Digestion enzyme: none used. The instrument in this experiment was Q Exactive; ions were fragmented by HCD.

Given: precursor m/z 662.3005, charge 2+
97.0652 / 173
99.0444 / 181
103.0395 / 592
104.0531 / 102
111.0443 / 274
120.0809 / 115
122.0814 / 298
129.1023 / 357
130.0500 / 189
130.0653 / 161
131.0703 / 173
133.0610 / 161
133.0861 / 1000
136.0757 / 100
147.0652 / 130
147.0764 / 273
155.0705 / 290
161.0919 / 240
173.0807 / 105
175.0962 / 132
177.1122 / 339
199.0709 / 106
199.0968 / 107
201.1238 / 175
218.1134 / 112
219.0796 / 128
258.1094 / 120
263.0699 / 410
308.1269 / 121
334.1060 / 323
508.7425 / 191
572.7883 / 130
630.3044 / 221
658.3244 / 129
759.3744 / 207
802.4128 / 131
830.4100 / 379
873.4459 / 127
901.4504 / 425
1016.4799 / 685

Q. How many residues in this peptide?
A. 12 residues long.

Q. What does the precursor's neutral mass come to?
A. In daltons, 1322.586, from (m/z − 1.00728) × 2.

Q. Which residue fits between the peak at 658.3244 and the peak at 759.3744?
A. The gap comes to 101.0500. The residue that fits is threonine (T), residue mass 101.0477.

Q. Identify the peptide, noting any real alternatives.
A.
* DLRSWTAADM[+15.9949]AA - very high

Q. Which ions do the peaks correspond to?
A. 1016.4799 -> b(9), 901.4504 -> b(8), 830.4100 -> b(7), 334.1060 -> internal ADM[+15.9949], 161.0919 -> y(2), 630.3044 -> precursor-CH4SO++, 759.3744 -> b(6), 508.7425 -> b(9)++, 201.1238 -> a(2), 658.3244 -> b(5), 308.1269 -> y(3), 258.1094 -> internal AAD, 104.0531 -> immonium M

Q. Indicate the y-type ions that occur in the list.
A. y2 and y3.

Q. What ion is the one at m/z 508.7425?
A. m/z 508.7425, ion b(9)++, the first 9 residues (DLRSWTAAD), charge 2+.

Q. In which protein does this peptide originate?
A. HLA class I histocompatibility antigen, A alpha chain (HLA-A, P04439), residues 153 to 164; number of other genes with the same peptide: 1.